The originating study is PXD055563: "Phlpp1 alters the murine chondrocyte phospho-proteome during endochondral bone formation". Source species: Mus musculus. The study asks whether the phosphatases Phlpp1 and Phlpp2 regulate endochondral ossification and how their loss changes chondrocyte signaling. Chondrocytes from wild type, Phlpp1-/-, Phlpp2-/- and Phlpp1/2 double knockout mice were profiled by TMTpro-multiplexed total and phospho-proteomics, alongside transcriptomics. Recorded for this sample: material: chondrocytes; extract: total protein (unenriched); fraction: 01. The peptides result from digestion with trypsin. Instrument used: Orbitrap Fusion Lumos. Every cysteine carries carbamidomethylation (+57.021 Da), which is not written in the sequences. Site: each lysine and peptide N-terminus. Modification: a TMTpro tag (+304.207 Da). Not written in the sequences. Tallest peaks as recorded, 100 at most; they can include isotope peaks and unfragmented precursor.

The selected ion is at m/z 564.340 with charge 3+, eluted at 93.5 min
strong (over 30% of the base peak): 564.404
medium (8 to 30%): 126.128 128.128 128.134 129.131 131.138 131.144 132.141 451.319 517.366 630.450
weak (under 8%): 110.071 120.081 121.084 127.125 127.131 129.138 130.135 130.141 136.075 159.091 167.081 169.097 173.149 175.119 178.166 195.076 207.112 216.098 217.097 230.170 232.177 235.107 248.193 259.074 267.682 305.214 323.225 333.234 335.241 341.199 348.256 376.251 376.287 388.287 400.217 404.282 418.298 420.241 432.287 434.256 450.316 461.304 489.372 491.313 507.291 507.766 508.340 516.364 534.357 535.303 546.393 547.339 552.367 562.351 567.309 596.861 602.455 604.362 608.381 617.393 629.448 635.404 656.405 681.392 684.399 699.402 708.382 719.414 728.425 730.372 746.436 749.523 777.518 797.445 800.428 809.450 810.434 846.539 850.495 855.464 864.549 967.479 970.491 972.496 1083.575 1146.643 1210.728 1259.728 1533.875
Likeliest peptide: VLIFSQM[+15.9949]TK - near certain
Modified residues: oxidation on M7 | Chemical formula: C65[13C]14H133N13[15N]4O20S | Calculated monoisotopic mass: 1689.9985 Da | Matched intensity: 54% | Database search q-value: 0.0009 | Measured neutral mass: 1689.998 Da | Order not shown by the fragments: none
Peak assignments:
imm(F): 120.081
imm(F) iso1: 121.084
reporter ion: 126.128
reporter ion: 127.125
reporter ion: 127.131
reporter ion: 128.128
reporter ion: 128.134
reporter ion: 129.131
reporter ion: 129.138
reporter ion: 130.135
reporter ion: 130.141
reporter ion: 131.138
reporter ion: 131.144
reporter ion: 132.141
internal-FS-CO: 207.112
internal-SQ: 216.098
internal-FS-H2O: 217.097
internal-FS: 235.107
y2-H2O++: 267.682
intact tag: 305.214
y3-H2O++: 341.199
a1: 376.287
b1: 404.282
y1: 451.319
a2: 489.372
b2: 517.366
y2-H2O: 534.357
y2: 552.367
a3: 602.455
b3: 630.450
y3-CH4SO: 635.404
y3-H2O: 681.392
y3: 699.402
a4: 749.523
b4: 777.518
y4-H2O: 809.450
y4-NH3: 810.434
b5-H2O: 846.539
y5-CH4SO: 850.495
b5: 864.549